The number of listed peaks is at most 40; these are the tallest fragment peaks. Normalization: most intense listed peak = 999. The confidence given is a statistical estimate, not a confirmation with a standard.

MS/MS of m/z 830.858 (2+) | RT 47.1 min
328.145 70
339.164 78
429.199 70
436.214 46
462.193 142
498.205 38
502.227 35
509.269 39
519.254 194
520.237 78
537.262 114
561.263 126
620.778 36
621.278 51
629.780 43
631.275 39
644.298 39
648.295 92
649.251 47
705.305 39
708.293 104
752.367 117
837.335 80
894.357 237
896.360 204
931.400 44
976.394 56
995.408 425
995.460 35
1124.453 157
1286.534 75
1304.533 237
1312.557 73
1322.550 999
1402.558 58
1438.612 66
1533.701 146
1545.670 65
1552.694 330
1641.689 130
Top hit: (-17.03)-QLNPTETGEM(+15.99)VDGDR
Confidence: 99%
PTMs: cyclisation to pyroglutamate on the N-terminus and oxidation on M10 | Elemental formula: C66H105N19O29S | Calculated monoisotopic mass: 1659.7046 Da | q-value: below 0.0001 | Observed mass: 1659.701 Da | Residues the ladder does not order: Q1-N3, D12-R15
Explained peaks:
328.145 70 ?
339.164 78 b3
429.199 70 PTET internal
436.214 46 b4
462.193 142 y4
498.205 38 y9²⁺
502.227 35 ?
509.269 39 a5
519.254 194 b5-H2O
520.237 78 b5-NH3
537.262 114 b5
561.263 126 y5
620.778 36 ?
621.278 51 ?
629.780 43 ?
631.275 39 ?
644.298 39 y6-CH4SO
648.295 92 b6-H2O
649.251 47 ?
705.305 39 ?
708.293 104 y6
752.367 117 ?
837.335 80 y7
894.357 237 y8
896.360 204 ?
931.400 44 y9-CH4SO
976.394 56 ?
995.408 425 y9
995.460 35 ?
1124.453 157 y10
1286.534 75 ?
1304.533 237 y12-H2O
1312.557 73 ?
1322.550 999 y12
1402.558 58 ?
1438.612 66 ?
1533.701 146 ?
1545.670 65 ?
1552.694 330 ?
1641.689 130 ?

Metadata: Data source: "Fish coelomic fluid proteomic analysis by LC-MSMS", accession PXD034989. Digestion was done with trypsin. What were the spectra measured on? timsTOF Pro.